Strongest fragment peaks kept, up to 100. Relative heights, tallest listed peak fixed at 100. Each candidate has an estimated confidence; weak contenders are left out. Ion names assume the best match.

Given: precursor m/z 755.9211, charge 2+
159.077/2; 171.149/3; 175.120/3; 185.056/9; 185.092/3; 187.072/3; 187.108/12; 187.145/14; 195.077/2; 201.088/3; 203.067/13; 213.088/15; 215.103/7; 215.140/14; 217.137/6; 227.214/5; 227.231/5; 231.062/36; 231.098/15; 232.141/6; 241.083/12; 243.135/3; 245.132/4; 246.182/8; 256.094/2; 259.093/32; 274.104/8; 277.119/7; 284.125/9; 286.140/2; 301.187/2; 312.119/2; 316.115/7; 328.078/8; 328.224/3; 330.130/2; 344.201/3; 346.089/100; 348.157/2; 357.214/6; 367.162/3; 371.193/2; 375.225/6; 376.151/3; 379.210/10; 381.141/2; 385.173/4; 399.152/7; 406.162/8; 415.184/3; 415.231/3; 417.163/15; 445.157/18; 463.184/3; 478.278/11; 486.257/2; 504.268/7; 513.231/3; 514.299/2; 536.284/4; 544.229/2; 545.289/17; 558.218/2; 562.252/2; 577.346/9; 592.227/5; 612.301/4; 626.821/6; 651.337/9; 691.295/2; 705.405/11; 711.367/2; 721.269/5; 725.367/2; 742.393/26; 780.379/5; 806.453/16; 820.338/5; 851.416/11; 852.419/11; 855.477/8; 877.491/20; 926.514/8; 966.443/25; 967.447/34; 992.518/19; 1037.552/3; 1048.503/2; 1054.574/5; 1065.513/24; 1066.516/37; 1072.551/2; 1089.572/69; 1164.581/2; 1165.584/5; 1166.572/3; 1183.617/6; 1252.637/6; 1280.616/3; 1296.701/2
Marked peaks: 301.19 = y3+ +GPK; 415.23 = y4+ +N; 514.30 = y5+ +V; 742.39 = y7+ +PM; 855.48 = y8+ +L; 926.51 = y9+ +A; 1054.57 = y10+ +Q; 1183.62 = y11+ +E; 1296.70 = y12+ +I; 215.14 = b2+ +TI; 328.22 = b3+ +I; 725.37 = y7-NH3+; 1037.55 = y10-NH3+; 187.15 = a2+
Best candidate: TIIEQALPMVNGPK
Reliability: probable
Modifications: none
Calculated monoisotopic mass: 1509.8225 Da
Matched intensity: 10%
Bond coverage: 9 of 13
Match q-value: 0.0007
Protein's organism: Danio rerio
Observed mass: 1509.828 Da

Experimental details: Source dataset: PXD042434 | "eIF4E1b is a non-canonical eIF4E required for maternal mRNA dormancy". Source species: Danio rerio. Proteolysis: trypsin. The spectra were recorded with HCD fragmentation.